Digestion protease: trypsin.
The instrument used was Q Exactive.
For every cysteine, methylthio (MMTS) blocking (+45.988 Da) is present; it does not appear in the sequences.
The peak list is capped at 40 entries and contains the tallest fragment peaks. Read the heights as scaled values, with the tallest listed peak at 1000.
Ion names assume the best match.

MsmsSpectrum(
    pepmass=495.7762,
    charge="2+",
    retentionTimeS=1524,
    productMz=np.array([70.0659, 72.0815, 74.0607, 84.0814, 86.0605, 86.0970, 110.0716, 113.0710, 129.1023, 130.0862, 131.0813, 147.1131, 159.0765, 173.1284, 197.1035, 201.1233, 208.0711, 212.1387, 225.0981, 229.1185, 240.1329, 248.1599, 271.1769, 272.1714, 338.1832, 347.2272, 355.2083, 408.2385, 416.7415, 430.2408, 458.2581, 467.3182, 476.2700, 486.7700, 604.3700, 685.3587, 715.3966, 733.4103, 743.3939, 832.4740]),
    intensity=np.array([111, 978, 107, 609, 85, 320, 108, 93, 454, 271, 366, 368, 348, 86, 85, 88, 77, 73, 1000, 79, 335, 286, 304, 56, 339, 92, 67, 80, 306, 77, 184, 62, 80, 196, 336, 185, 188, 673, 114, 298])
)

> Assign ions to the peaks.
72.08 (V immonium); 74.06 (T immonium); 84.08 (K-NH3 immonium); 129.10 (y(1)-H2O); 130.09 (y(1)-NH3); 131.08 (a(2)); 147.11 (y(1)); 159.08 (b(2)); 173.13 (internal TV-CO); 201.12 (internal TV); 229.12 (internal VE); 240.13 (b(3)-H2O); 248.16 (y(2)); 347.23 (y(3)); 416.74 (y(7)++); 458.26 (y(4)-H2O); 476.27 (y(4)); 486.77 (precursor-H2O++); 604.37 (y(5)); 715.40 (y(6)-H2O); 733.41 (y(6)); 743.39 (b(7)); 832.47 (y(7))

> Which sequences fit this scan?
GTVEKEVTK (confidence 99%)

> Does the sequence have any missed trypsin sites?
Yes; the enzyme missed 1, after K5.

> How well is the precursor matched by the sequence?
With a calculated m/z of 495.7769, the error comes to -1.5 ppm.

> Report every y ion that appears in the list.
y1, y2, y3, y4, y5, y6 and y7.